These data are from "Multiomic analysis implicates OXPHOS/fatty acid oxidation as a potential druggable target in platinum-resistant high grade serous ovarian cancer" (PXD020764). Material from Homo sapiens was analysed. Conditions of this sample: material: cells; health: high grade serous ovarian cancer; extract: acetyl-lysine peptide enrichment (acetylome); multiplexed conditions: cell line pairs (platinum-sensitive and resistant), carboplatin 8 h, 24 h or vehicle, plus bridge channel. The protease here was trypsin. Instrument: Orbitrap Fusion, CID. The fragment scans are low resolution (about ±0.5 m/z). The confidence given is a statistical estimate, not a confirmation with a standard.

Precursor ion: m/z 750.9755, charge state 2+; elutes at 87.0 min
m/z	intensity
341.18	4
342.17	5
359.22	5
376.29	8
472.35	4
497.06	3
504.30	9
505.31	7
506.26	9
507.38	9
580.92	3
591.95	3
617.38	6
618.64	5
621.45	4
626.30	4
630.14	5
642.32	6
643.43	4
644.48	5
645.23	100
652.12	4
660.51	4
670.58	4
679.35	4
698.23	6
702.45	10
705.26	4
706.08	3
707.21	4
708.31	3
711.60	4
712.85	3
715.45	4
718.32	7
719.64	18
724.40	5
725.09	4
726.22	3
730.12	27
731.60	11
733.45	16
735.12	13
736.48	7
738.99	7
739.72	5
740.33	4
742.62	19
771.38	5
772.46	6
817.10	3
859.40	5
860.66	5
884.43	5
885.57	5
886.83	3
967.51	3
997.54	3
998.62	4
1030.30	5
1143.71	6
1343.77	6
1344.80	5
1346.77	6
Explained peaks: {"376.29": "y1 +K[+229.1629]", "504.30": "y2 +Q", "617.38": "y3 +I", "472.35": "b2 +[+229.1629]-EL", "642.32": "b3 +K[+42.0106]", "771.38": "b4 +E", "884.43": "b5 +L", "997.54": "b6 +I", "506.26": "y6-H2O^2", "643.43": "b3 isotope"}
Top hit: [+229.1629]-ELK[+42.0106]ELIQK[+229.1629]
Posterior probability: 0.95
Chemical formula: C63[13C]8H123N13[15N]2O19
Theoretical neutral mass: 1499.9329 Da
Backbone bonds with an ion: 6 of 7
Precursor neutral mass: 1499.936 Da